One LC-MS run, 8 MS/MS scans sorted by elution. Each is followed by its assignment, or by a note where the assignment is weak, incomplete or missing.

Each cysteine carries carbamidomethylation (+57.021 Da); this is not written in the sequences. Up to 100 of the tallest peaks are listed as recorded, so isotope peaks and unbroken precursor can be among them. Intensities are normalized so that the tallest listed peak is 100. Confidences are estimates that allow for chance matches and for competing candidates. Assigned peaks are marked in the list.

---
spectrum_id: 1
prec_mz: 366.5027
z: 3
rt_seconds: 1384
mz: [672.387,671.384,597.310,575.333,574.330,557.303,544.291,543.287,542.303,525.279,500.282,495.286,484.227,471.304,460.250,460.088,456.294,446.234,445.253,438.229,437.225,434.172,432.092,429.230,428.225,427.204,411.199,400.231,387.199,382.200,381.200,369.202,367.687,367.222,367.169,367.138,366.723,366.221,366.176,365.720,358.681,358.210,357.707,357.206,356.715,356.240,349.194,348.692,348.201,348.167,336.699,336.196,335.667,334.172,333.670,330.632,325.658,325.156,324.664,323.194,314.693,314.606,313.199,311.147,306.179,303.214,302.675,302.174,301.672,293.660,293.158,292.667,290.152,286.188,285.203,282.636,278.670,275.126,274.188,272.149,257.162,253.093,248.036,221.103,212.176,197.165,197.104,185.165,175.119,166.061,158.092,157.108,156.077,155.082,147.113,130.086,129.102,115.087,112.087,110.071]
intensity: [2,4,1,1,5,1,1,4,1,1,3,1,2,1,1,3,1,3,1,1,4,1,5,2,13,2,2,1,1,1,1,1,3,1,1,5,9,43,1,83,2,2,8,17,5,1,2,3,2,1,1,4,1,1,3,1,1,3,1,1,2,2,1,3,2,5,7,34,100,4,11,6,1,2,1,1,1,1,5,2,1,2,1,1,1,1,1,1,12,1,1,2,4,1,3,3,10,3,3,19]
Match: unassigned

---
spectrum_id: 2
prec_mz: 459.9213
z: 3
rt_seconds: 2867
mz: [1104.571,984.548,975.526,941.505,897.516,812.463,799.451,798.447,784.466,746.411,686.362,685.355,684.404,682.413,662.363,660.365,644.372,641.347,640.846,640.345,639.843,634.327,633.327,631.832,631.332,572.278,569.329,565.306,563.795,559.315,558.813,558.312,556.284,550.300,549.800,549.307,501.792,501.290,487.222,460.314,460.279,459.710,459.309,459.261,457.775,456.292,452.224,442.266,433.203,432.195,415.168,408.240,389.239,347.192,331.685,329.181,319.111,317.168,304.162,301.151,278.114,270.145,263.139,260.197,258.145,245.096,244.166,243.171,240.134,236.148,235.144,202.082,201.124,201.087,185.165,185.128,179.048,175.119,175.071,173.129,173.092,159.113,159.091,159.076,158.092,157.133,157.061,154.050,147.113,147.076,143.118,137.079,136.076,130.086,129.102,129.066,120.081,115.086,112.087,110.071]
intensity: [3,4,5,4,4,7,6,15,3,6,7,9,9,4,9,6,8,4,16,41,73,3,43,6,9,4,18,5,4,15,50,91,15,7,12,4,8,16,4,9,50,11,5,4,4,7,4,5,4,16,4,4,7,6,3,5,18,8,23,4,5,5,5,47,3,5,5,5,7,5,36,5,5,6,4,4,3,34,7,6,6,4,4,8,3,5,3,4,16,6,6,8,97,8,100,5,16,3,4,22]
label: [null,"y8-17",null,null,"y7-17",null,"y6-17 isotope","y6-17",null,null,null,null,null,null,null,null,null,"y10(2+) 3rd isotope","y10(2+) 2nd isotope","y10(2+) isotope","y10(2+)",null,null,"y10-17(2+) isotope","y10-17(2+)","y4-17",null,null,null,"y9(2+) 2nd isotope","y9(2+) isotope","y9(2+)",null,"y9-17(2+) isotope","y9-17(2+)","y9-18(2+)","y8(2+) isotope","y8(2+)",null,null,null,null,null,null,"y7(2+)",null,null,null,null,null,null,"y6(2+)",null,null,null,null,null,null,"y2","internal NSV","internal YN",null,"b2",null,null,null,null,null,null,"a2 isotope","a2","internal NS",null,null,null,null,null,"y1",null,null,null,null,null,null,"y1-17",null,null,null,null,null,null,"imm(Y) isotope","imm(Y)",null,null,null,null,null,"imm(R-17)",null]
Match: VYNSVILREER
Match confidence: 98%
Modified residues: none
Theoretical neutral mass: 1376.7412 Da
Bond coverage: 7 of 10
Order taken from the database: I6-E9

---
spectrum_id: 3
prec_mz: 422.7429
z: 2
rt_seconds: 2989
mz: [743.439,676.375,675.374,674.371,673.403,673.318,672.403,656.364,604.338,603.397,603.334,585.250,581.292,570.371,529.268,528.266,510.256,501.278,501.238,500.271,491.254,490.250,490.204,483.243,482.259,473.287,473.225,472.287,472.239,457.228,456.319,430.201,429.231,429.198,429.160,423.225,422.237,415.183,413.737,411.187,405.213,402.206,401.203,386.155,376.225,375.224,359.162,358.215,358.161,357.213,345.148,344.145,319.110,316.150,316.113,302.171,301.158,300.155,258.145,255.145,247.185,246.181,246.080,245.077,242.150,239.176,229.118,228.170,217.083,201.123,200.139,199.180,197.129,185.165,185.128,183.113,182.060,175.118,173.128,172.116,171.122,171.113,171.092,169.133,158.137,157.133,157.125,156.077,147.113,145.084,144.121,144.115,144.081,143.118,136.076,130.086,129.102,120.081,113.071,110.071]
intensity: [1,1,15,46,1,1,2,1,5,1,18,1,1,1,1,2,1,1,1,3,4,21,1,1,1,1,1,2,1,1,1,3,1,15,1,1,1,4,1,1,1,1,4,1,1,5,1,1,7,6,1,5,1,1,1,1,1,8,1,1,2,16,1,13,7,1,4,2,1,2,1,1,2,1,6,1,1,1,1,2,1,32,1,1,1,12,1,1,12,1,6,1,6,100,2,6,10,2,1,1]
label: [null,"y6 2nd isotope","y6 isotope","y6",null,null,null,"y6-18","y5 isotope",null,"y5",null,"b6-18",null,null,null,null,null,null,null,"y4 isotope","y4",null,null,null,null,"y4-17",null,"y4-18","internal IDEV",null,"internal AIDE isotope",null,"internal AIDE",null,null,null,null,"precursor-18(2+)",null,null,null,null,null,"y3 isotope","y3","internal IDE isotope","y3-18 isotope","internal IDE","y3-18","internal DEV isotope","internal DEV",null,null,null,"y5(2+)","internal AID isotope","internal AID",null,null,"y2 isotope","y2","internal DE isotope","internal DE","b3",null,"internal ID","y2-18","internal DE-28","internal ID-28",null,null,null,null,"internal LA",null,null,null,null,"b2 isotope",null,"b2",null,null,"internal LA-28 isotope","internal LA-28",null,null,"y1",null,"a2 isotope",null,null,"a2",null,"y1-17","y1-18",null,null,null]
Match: GLAIDEVK
Match confidence: 95%
Modified residues: none
Theoretical neutral mass: 843.4702 Da
Bond coverage: 6 of 7
Order taken from the database: G1-L2

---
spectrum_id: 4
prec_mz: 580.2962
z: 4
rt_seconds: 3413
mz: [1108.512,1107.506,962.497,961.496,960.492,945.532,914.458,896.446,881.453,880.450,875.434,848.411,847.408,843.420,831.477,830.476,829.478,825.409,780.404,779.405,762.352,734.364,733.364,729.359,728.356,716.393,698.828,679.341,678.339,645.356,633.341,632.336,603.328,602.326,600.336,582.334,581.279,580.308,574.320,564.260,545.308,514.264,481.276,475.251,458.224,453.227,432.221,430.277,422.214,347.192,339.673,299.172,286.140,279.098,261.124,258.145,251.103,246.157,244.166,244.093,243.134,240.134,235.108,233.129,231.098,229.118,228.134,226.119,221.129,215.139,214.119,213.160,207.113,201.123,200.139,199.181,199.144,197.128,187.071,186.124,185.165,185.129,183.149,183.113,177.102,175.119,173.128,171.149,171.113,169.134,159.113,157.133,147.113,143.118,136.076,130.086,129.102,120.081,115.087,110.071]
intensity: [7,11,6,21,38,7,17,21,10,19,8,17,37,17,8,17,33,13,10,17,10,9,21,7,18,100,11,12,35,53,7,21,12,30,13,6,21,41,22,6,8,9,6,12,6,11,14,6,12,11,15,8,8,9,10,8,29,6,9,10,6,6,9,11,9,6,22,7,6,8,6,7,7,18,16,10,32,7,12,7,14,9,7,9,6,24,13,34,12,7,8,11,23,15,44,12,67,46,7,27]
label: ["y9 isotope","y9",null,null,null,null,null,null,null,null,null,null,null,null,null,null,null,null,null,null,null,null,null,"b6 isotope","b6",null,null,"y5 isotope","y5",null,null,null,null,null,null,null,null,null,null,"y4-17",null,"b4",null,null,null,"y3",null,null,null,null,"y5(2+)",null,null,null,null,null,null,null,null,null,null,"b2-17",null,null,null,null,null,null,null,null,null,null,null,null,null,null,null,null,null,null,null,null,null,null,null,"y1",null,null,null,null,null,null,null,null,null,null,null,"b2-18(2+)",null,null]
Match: KQQEVDIELKPTCAPQFMR
Match confidence: 90%
Modified residues: only the fixed ones
Theoretical neutral mass: 2317.1559 Da
Bond coverage: 6 of 18
Order taken from the database: K1-E4, V5-D6, I7-K10, P11-A14, P15-Q16, F17-M18
Probably mixed in: VVINMGIGEAR (2+, m/z 579.82): 199.144 -> b2 | 246.157 -> y2 | 432.221 -> y4 | 545.308 -> y5 | 602.326 -> y6 | 733.364 -> y7 | 847.408 -> y8 | 960.492 -> y9

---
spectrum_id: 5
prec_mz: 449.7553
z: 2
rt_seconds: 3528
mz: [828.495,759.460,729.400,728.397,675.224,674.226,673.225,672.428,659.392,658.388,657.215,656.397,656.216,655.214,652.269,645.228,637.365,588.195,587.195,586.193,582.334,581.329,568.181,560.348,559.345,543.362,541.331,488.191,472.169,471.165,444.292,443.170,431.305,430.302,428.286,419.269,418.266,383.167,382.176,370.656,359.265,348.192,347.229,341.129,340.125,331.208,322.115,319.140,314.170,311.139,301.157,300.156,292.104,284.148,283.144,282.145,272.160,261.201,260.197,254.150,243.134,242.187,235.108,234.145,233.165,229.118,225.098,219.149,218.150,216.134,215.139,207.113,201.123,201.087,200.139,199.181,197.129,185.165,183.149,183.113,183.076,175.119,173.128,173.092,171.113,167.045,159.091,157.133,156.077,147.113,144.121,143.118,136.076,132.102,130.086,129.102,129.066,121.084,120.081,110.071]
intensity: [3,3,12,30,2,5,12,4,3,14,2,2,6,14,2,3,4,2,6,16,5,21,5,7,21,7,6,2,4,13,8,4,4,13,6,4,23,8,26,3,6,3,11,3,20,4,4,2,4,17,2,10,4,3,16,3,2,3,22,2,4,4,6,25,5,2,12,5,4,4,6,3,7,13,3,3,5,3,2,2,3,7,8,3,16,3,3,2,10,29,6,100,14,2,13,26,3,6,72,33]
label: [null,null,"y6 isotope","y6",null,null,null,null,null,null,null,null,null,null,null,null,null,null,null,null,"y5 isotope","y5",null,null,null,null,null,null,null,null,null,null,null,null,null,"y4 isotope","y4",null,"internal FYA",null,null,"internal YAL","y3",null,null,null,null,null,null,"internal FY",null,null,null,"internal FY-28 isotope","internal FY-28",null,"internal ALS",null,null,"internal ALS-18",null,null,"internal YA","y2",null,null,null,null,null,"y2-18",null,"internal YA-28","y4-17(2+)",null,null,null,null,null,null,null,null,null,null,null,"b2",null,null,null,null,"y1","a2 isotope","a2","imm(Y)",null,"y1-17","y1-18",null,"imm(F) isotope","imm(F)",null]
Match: GIFYALSK
Match confidence: 95%
Modified residues: none
Theoretical neutral mass: 897.4960 Da
Bond coverage: 6 of 7
Order taken from the database: G1-I2
Probably mixed in: HSDMDSLEAVLK (3+, m/z 448.89): 225.098 -> b2 | 260.197 -> y2 | 340.125 -> b3 | 359.265 -> y3 | 430.302 -> y4 | 471.165 -> b4 | 559.345 -> y5 | 586.193 -> b5 | 672.428 -> y6 | 673.225 -> b6 | 759.460 -> y7

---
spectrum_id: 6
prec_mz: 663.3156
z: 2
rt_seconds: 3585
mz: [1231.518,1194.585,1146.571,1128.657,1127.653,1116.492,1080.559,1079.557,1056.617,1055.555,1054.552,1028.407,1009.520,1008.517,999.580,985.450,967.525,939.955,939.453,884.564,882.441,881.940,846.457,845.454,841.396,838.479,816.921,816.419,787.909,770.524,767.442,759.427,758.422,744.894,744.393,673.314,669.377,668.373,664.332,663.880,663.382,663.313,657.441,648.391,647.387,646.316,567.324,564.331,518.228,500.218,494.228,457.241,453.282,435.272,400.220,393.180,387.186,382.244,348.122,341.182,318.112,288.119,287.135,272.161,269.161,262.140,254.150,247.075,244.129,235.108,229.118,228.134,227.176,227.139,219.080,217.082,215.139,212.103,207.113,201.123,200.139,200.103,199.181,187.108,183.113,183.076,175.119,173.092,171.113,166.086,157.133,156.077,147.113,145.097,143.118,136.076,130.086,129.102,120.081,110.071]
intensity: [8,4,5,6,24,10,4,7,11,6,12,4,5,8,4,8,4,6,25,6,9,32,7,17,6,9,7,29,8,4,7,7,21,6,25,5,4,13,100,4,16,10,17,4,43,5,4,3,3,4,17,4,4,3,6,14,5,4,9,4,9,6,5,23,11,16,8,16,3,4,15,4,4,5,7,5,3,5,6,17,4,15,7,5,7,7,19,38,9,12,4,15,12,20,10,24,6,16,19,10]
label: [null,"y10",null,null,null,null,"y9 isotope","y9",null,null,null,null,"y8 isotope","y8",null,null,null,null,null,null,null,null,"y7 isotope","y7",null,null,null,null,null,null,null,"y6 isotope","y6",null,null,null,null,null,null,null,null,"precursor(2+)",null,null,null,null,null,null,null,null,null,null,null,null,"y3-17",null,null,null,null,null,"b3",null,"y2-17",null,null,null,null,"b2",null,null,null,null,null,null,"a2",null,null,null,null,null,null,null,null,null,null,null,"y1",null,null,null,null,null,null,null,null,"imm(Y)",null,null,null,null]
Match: MDAYSPMLIER
Match confidence: 95%
Modified residues: none
Theoretical neutral mass: 1324.6155 Da
Bond coverage: 6 of 10
Order taken from the database: P6-E10

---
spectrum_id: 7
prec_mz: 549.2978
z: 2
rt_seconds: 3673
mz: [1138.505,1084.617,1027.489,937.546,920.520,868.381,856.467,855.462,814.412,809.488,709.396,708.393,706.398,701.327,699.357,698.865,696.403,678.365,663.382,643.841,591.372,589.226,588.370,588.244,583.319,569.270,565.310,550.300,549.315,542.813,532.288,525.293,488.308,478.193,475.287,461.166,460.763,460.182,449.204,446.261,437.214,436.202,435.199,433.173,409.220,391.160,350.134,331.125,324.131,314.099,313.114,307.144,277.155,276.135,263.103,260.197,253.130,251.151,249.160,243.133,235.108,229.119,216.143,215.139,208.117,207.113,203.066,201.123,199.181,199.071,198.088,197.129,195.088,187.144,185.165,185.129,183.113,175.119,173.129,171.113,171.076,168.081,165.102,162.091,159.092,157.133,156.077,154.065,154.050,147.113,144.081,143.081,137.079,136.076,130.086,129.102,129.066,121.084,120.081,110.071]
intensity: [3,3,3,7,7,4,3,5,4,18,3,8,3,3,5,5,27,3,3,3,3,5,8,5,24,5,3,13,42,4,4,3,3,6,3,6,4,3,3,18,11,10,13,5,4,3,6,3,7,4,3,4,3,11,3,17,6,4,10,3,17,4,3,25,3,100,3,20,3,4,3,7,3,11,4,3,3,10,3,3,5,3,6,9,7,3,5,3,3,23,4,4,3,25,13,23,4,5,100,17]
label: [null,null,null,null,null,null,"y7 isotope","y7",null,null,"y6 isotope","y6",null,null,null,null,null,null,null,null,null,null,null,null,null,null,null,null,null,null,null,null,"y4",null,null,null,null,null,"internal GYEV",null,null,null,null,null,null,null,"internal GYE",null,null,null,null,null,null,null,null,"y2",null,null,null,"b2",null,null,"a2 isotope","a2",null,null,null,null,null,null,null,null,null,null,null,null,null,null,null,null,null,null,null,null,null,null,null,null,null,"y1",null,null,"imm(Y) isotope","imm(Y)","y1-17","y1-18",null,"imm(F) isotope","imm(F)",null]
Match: EIFGYEVIK
Match confidence: 65%
Other candidates: other [35%]
Probably mixed in: SFQSDFQILHGEIK (3+, m/z 550.28): 235.108 -> b2 | 446.261 -> y4 | 583.319 -> y5 | 696.403 -> y6 | 809.488 -> y7 | 937.546 -> y8 | 1084.617 -> y9

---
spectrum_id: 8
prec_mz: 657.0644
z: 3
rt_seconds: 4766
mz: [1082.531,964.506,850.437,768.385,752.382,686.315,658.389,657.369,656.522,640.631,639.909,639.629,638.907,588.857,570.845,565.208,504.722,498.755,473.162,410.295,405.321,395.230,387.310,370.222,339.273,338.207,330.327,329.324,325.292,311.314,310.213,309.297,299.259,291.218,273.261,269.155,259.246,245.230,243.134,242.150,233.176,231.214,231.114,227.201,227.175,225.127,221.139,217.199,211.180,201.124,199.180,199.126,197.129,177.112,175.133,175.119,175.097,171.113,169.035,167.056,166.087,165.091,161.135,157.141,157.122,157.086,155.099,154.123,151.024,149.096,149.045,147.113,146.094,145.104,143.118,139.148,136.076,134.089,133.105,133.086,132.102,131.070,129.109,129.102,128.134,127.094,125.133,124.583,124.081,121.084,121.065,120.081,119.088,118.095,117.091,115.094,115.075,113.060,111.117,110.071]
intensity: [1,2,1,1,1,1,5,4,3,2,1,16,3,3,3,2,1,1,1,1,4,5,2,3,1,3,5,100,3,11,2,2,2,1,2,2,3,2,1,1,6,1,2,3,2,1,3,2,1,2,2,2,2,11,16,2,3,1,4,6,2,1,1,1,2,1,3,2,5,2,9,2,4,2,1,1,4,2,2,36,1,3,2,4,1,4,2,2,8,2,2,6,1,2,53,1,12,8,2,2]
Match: no confident match

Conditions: Digestion of the proteins employed trypsin. MS instrument: Orbitrap Exploris 480 | fragmentation: HCD.